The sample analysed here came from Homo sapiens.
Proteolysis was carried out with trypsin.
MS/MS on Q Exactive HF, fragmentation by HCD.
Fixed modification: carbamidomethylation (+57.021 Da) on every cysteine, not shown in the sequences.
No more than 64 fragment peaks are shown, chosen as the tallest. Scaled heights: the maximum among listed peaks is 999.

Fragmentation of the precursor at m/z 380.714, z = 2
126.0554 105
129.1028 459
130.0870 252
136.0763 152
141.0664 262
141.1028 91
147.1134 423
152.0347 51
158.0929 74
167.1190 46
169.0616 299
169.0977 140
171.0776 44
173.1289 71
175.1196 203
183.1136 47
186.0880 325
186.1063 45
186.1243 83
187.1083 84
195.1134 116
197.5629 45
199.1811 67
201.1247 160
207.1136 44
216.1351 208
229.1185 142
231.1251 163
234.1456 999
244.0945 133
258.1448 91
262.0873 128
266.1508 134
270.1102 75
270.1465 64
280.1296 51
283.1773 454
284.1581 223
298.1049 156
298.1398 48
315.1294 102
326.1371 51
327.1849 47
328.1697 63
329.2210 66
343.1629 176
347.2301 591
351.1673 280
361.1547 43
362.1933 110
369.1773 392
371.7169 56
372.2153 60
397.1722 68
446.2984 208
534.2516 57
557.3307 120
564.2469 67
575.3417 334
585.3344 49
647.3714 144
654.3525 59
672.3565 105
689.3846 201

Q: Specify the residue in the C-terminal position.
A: Lysine (K).

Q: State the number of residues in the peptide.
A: 7 residues.

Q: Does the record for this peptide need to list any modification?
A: No modification to report.

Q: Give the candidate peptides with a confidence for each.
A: {"ANEVISK": "99%"}

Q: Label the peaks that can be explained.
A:
234.1456 y(2)
347.2301 y(3)
129.1028 y(1)-18
147.1134 y(1)
575.3417 y(5)
186.0880 b(2)
169.0616 b(2)-17
130.0870 y(1)-17
446.2984 y(4)
216.1351 y(2)-18
689.3846 y(6)
343.1629 int NEV
201.1247 int IS
298.1049 b(3)-17
229.1185 int EV
244.0945 int NE
557.3307 y(5)-18
672.3565 y(6)-17
315.1294 b(3)
158.0929 a(2)
173.1289 int IS-28
397.1722 b(4)-17
329.2210 y(3)-18
183.1136 int IS-18

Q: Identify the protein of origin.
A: T-complex protein 1 subunit theta (CCT8, P50990), residues 460 to 466.

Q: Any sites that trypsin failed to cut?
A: There are none.